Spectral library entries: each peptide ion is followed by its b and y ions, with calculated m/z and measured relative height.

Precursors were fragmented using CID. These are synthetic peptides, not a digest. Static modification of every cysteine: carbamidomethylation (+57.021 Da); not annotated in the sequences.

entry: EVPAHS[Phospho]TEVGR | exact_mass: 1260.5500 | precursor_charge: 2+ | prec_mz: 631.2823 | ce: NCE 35
ProductMz  INTENSITY  Annotation
--------------------------------
232.140    3          y2
331.209    7          y3
433.182    5          y7 2+
460.251    1          y4
468.700    24         y8 2+
515.716    1          b9 2+
517.227    100        y9 2+
534.267    2          b5
561.299    4          y5
566.761    10         y10 2+
728.297    4          y6
865.356    1          y7
931.356    2          b8
936.393    1          y8
1030.424   1          b9
1033.446   3          y9
1087.446   1          b10
//

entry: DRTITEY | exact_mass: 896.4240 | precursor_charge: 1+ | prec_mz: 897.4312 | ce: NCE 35
ProductMz  INTENSITY  Annotation
--------------------------------
272.135    1          b2
373.183    2          b3
486.267    1          b4
587.315    3          b5
716.357    28         b6
782.404    100        y6
//

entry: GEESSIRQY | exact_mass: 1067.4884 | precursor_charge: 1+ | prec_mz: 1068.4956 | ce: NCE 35
ProductMz  INTENSITY  Annotation
--------------------------------
466.241    4          y3
490.178    1          b5
579.325    6          y4
603.262    3          b6
666.357    6          y5
753.389    89         y6
759.363    49         b7
882.432    100        y7
887.422    22         b8
1011.474   1          y8
//

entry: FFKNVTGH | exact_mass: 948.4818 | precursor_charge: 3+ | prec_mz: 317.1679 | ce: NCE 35
ProductMz  INTENSITY  Annotation
--------------------------------
156.077    48         y1
157.577    6          y3 2+
207.111    6          y4 2+
212.123    1          b3 2+
213.098    16         y2
264.132    2          y5 2+
269.145    3          b4 2+
295.144    15         b2
328.180    47         y6 2+
369.203    6          b6 2+
401.714    100        y7 2+
413.214    7          y4
423.239    4          b3
527.257    8          y5
537.282    9          b4
//

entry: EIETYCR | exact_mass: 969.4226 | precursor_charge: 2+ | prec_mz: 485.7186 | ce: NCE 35
ProductMz  INTENSITY  Annotation
--------------------------------
175.119    12         y1
243.134    10         b2
335.150    60         y2
364.655    26         y5 2+
372.177    4          b3
473.224    4          b4
498.213    100        y3
599.261    82         y4
728.303    40         y5
//

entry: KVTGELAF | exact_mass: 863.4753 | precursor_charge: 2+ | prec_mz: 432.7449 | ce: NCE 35
ProductMz  INTENSITY  Annotation
--------------------------------
166.086    62         y1
228.171    3          b2
237.123    12         y2
329.218    5          b3
350.207    29         y3
515.282    17         b5
536.271    5          y5
628.366    19         b6
637.319    5          y6
699.404    100        b7
//

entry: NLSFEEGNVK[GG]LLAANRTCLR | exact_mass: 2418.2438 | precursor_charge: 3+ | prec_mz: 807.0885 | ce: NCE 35
ProductMz  INTENSITY  Annotation
--------------------------------
228.134    2          b2
315.166    5          b3
445.735    3          y7 2+
481.253    5          y8 2+
537.795    5          y9 2+
549.281    2          y4
591.277    5          b5
594.338    8          y10 2+
616.799    3          b10 2+
705.382    2          y5
715.406    15         y11 2+
720.320    5          b6
729.883    5          b12 2+
764.941    10         y12 2+
777.341    3          b7
821.962    15         y13 2+
850.473    48         y14 2+
857.942    7          b15 2+
891.384    3          b8
914.994    100        y15 2+
979.515    47         y16 2+
990.453    3          b9
1053.050   60         y17 2+
1074.584   2          y9
1096.566   83         y18 2+
1123.073   3          b19 2+
1187.668   2          y10
//

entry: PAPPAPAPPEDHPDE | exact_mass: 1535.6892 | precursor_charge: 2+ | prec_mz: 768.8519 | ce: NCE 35
ProductMz  INTENSITY  Annotation
--------------------------------
360.140    1          y3
434.240    2          b5
602.330    2          b7
684.807    100        y13 2+
695.325    3          b14 2+
720.326    2          y14 2+
935.374    3          y8
1103.464   4          y10
1271.554   1          y12
//

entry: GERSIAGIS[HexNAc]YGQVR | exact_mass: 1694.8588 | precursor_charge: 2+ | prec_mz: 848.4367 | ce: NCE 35
ProductMz  INTENSITY  Annotation
--------------------------------
343.172    10         b3
402.246    2          y3
430.204    3          b4
459.267    3          y4
543.289    3          b5
614.326    6          b6
622.331    5          y5
671.347    3          b7
755.405    100        y12 2+
761.381    2          b13 2+
784.431    16         b8
819.926    8          y13 2+
912.442    5          y6
1025.526   1          y7
1074.543   3          b9
1082.548   11         y8
1153.585   11         y9
1237.606   2          b10
1266.669   8          y10
1294.627   1          b11
1353.701   23         y11
1422.686   3          b12
1521.754   17         b13
//